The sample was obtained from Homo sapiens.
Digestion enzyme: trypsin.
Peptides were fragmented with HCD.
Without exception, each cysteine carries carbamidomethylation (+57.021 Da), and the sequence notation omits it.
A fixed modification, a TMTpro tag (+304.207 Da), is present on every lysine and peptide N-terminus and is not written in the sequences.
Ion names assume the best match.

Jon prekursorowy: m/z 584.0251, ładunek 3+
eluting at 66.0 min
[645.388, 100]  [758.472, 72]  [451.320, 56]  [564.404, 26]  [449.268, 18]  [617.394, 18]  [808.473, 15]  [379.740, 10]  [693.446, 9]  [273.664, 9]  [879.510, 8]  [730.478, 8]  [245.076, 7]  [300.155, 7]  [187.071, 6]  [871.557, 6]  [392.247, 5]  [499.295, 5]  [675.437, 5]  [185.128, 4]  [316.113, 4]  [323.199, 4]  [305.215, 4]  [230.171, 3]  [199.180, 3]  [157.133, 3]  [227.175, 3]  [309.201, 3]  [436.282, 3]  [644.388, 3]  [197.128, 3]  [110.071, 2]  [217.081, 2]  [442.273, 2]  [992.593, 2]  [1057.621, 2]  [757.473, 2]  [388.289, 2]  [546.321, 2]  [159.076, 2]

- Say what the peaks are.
  b4 at 645.388; b5 at 758.472; y1 at 451.320; y2 at 564.404; b2 at 449.268; a4 at 617.394; y4 at 808.473; y3 at 693.446; y5 at 879.510; a5 at 730.478; internal DE at 245.076; internal LAD at 300.155; internal AD at 187.071; b6 at 871.557; b1 at 392.247; y3-H2O at 675.437; internal LA at 185.128; internal ADE at 316.113; intact tag at 305.215; internal IL-CO at 199.180; internal LA-CO at 157.133; internal IL at 227.175; internal PV at 197.128; internal DE-CO at 217.081; y6 at 992.593; b8 at 1057.621; b3 at 546.321; internal AD-CO at 159.076

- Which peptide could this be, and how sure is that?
    SGPVILADEIK [0.99]